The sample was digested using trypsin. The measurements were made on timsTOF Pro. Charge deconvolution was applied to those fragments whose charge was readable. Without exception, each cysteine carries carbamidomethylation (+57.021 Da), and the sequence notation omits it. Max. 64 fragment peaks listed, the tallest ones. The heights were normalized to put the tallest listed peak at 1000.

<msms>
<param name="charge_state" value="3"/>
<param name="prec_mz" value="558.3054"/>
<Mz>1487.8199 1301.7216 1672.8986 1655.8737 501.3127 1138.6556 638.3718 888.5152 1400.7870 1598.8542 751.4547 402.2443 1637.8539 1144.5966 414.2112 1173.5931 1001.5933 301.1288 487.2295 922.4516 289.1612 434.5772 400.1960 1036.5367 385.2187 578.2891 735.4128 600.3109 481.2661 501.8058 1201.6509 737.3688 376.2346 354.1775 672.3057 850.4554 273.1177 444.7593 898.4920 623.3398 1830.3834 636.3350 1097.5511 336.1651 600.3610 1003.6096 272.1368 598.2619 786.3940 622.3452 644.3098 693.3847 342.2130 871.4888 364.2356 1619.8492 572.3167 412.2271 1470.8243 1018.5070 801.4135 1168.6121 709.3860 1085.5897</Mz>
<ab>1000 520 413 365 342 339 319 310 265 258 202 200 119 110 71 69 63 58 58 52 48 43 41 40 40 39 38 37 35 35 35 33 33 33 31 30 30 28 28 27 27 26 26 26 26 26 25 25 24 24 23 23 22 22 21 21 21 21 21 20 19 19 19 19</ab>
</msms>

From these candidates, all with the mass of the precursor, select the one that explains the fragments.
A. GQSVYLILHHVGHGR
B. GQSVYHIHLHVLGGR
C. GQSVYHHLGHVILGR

Best fit: B

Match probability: 0.99
Peaks accounted for:
289.1612,y(3)
402.2443,y(4)
501.3127,y(5)
638.3718,y(6)
751.4547,y(7)
376.2346,y(7)²⁺
888.5152,y(8)
444.7593,y(8)²⁺
1001.5933,y(9)
1138.6556,y(10)
1301.7216,y(11)
1400.7870,y(12)
1487.8199,y(13)
273.1177,b(3)
672.3057,b(6)
922.4516,b(8)
636.3350,b(11)²⁺
272.1368,y(3)-NH3
385.2187,y(4)-NH3
871.4888,y(8)-NH3
735.4128,y(13)-H2O²⁺
1598.8542,y(14)-NH3
354.1775,b(4)-H2O
1018.5070,b(9)-NH3
578.2891,b(10)-NH3²⁺
644.3098,a(6)
1672.8986,p
301.1288,internal YH
364.2356,internal IHL
400.1960,internal VYH
414.2112,internal YHI
487.2295,internal SVYH